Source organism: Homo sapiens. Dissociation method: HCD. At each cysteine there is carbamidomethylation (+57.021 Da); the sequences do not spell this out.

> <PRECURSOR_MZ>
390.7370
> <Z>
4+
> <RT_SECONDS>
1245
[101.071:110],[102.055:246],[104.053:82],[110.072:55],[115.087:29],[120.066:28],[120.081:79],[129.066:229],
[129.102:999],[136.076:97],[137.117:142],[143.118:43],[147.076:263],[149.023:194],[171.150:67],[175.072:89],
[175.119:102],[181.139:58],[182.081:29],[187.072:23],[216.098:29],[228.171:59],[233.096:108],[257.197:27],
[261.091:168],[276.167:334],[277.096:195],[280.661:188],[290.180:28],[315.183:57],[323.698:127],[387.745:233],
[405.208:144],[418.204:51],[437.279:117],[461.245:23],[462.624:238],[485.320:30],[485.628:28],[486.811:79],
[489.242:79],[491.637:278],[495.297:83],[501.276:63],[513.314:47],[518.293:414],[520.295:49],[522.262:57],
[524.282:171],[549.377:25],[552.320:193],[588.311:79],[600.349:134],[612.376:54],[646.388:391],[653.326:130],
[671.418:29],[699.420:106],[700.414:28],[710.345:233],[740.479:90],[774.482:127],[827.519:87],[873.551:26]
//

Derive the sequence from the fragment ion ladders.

The precursor is at m/z 390.7370, its charge is 4+, and its neutral mass is 1558.919 Da.

For the y series, read from the C-terminus and start from water plus a proton (19.018):
y1 175.119: +156.101 = R
y2 276.167: +101.048 = T
y3 405.208: +129.041 = E
y4 518.293: +113.085 = L/I
y5 646.388: +128.095 = K
y6 774.482: +128.094 = K
y7 873.551: +99.069 = V
Step from the last y ion to MH+: 686.38 = a gap of unknown composition

The b-ion series, read from the N-terminus, with a start of 1.007 (one proton):
b2 175.072: +174.065 = a gap consistent with S + S
b4 418.204: +243.132 = a gap that could be D + K, or R + S
b5 489.242: +71.038 = A
b6 588.311: +99.069 = V

Given the precursor mass, the b ion at 588.311 and the y ion at 873.551 break bonds that are 99.07 apart: V

From these steps alone: {174.065}{243.132}AVVVKKLETR. I and L are not distinguished.

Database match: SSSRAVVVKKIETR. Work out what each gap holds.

174.065 = SS (calculated 174.064)
243.132 = SR (calculated 243.133)
Peptide mass: 1558.915 Da (calculated).

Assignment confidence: confident, 99%
Explained peaks: 175.12 [y1]; 276.17 [y2]; 405.21 [y3]; 518.29 [y4]; 646.39 [y5]; 323.70 [y5++]; 774.48 [y6]; 387.75 [y6++]; 873.55 [y7]; 437.28 [y7++]; 486.81 [y8++]; 462.62 [y12+++]; 491.64 [y13+++]; 175.07 [b2]; 418.20 [b4]; 489.24 [b5]; 588.31 [b6]; 315.18 [y5-NH3++]; 513.31 [b10-NH3++]; 147.08 [a2]; 461.25 [a5]; 228.17 [int VK]; 257.20 [int KK]; 102.06 [imm(E)]